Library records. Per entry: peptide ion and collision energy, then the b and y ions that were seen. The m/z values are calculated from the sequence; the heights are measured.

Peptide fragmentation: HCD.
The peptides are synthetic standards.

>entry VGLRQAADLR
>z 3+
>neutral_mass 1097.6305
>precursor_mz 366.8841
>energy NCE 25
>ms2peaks
157.097,300 [b(2)+]
175.119,300 [y(1)+]
288.203,5400 [y(2)+]
403.230,500 [y(3)+]
415.236,200 [y(7)++]
471.778,1300 [y(8)++]
474.267,300 [y(4)+]
500.288,9999 [y(9)++]
545.304,200 [y(5)+]

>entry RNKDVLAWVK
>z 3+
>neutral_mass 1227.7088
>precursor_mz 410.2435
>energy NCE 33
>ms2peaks
147.113,5097 [y(1)+]
246.181,5000 [y(2)+]
257.640,6000 [b(4)++]
271.151,1700 [b(2)+]
307.174,1500 [b(5)++]
363.716,300 [b(6)++]
399.246,2900 [b(3)+]
432.261,2800 [y(3)+]
492.275,300 [b(8)++]
503.298,5297 [y(4)+]
514.273,9999 [b(4)+]
541.809,100 [b(9)++]
613.342,1700 [b(5)+]
616.382,2900 [y(5)+]
715.450,500 [y(6)+]
726.426,400 [b(6)+]
797.463,1200 [b(7)+]
830.477,100 [y(7)+]
983.542,300 [b(8)+]

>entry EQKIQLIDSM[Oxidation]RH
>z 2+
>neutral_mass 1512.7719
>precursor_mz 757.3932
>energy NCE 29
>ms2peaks
156.077,3401 [y(1)+]
258.108,5600 [b(2)+]
312.178,1100 [y(2)+]
386.203,2300 [b(3)+]
459.213,600 [y(3)+]
499.287,8300 [b(4)+]
508.253,400 [y(8)++]
546.245,7201 [y(4)+]
564.795,500 [y(9)++]
627.346,2099 [b(5)+]
628.843,7402 [y(10)++]
661.272,7099 [y(5)+]
679.858,3401 [b(11)++]
692.872,1800 [y(11)++]
740.430,1899 [b(6)+]
774.356,6801 [y(6)+]
853.514,800 [b(7)+]
887.440,6498 [y(7)+]
968.541,1500 [b(8)+]
1015.499,9999 [y(8)+]
1128.583,6899 [y(9)+]
1256.678,1600 [y(10)+]
1358.710,700 [b(11)+]

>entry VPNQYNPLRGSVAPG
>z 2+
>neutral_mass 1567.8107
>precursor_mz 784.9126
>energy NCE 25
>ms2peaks
173.092,9101 [y(2)+]
197.128,400 [b(2)+]
244.129,2900 [y(3)+]
311.171,400 [b(3)+]
439.230,900 [b(4)+]
487.251,200 [y(6)+]
541.791,200 [b(9)++]
602.293,800 [b(5)+]
613.817,1400 [b(11)++]
643.352,300 [y(7)+]
663.352,2400 [b(12)++]
698.870,9999 [b(13)++]
716.336,1100 [b(6)+]
735.378,2800 [y(14)++]
747.397,400 [b(14)++]
756.436,100 [y(8)+]
853.489,2099 [y(9)+]
926.473,100 [b(8)+]
967.532,1300 [y(10)+]
1082.574,400 [b(9)+]
1130.595,1100 [y(11)+]
1226.628,500 [b(11)+]
1258.654,300 [y(12)+]
1325.696,1899 [b(12)+]
1372.697,700 [y(13)+]
1396.733,4399 [b(13)+]

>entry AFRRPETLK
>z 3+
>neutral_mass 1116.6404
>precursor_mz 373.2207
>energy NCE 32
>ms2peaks
147.113,3947 [y(1)+]
219.113,526 [b(2)+]
260.197,395 [y(2)+]
266.161,1053 [b(4)++]
294.174,263 [y(5)++]
314.688,395 [b(5)++]
361.245,263 [y(3)+]
372.224,132 [y(6)++]
375.214,395 [b(3)+]
379.209,9999 [b(6)++]
429.733,8158 [b(7)++]
486.275,1578 [b(8)++]
490.287,395 [y(4)+]
531.315,526 [b(4)+]
587.340,263 [y(5)+]
858.458,395 [b(7)+]

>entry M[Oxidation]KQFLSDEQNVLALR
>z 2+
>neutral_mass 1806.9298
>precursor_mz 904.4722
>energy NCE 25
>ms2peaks
175.119,1700 [y(1)+]
276.138,4899 [b(2)+]
288.203,1300 [y(2)+]
359.240,1300 [y(3)+]
404.196,3798 [b(3)+]
472.324,2800 [y(4)+]
551.265,2300 [b(4)+]
664.349,3000 [b(5)+]
685.436,1300 [y(6)+]
830.954,1100 [y(14)++]
866.408,1400 [b(7)+]
942.537,2300 [y(8)+]
1057.564,3100 [y(9)+]
1144.596,9999 [y(10)+]
1257.680,5497 [y(11)+]
1336.620,1200 [b(11)+]
1404.748,6401 [y(12)+]
1532.807,4499 [y(13)+]

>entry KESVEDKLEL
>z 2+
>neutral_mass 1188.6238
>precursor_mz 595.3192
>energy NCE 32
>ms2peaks
132.102,2370 [y(1)+]
258.145,3685 [b(2)+]
261.145,2631 [y(2)+]
345.177,1579 [b(3)+]
374.229,527 [y(3)+]
444.245,2631 [b(4)+]
465.251,3685 [b(8)++]
502.324,2895 [y(4)+]
529.772,9215 [b(9)++]
573.288,3422 [b(5)+]
617.350,3158 [y(5)+]
688.315,9999 [b(6)+]
746.393,3685 [y(6)+]
816.410,8952 [b(7)+]
845.461,1579 [y(7)+]
929.494,6580 [b(8)+]
932.494,7107 [y(8)+]
1058.536,1316 [b(9)+]
1061.536,4212 [y(9)+]

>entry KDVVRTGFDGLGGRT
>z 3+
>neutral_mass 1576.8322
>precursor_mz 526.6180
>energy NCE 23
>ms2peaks
120.066,1111 [y(1)+]
390.210,1111 [y(4)+]
509.769,2221 [b(9)++]
560.315,1666 [y(6)+]
594.822,555 [b(11)++]
618.328,1111 [y(12)++]
667.862,2778 [y(13)++]
725.376,9999 [y(14)++]

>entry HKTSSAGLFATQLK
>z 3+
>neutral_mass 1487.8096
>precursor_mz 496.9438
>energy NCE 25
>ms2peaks
147.113,700 [y(1)+]
260.197,500 [y(2)+]
266.161,300 [b(2)+]
306.659,300 [b(6)++]
335.169,600 [b(7)++]
354.208,3401 [y(6)++]
388.255,300 [y(3)+]
391.711,4099 [b(8)++]
410.750,600 [y(7)++]
454.241,300 [b(4)+]
465.246,1400 [b(9)++]
489.303,3798 [y(4)+]
500.764,500 [b(10)++]
541.273,200 [b(5)+]
551.288,200 [b(11)++]
560.340,7597 [y(5)+]
612.310,900 [b(6)+]
615.317,300 [b(12)++]
669.331,2800 [b(7)+]
671.859,200 [b(13)++]
707.409,9999 [y(6)+]
782.416,2900 [b(8)+]
820.493,700 [y(7)+]
877.514,1100 [y(8)+]
948.551,100 [y(9)+]

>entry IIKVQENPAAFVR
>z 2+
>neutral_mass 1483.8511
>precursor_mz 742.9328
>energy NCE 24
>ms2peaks
175.119,600 [y(1)+]
227.175,800 [b(2)+]
355.270,1000 [b(3)+]
421.256,500 [y(3)+]
454.339,2500 [b(4)+]
492.293,200 [y(4)+]
582.397,700 [b(5)+]
629.849,9999 [y(11)++]
660.383,1999 [y(6)+]
686.391,1200 [y(12)++]
711.440,700 [b(6)+]
774.426,1899 [y(7)+]
825.483,600 [b(7)+]
903.468,2099 [y(8)+]
1031.527,4799 [y(9)+]
1064.610,200 [b(10)+]
1130.595,3999 [y(10)+]
1211.678,100 [b(11)+]
1258.690,800 [y(11)+]
1310.747,400 [b(12)+]

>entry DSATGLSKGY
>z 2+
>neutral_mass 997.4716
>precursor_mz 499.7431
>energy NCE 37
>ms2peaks
182.081,3957 [y(1)+]
203.066,8124 [b(2)+]
239.103,2291 [y(2)+]
274.103,1875 [b(3)+]
284.160,208 [y(5)++]
363.195,417 [y(7)++]
367.198,9999 [y(3)+]
375.151,1042 [b(4)+]
432.173,417 [b(5)+]
454.230,9374 [y(4)+]
567.314,2084 [y(5)+]
624.335,5624 [y(6)+]
725.383,2917 [y(7)+]
796.420,833 [y(8)+]
817.405,208 [b(9)+]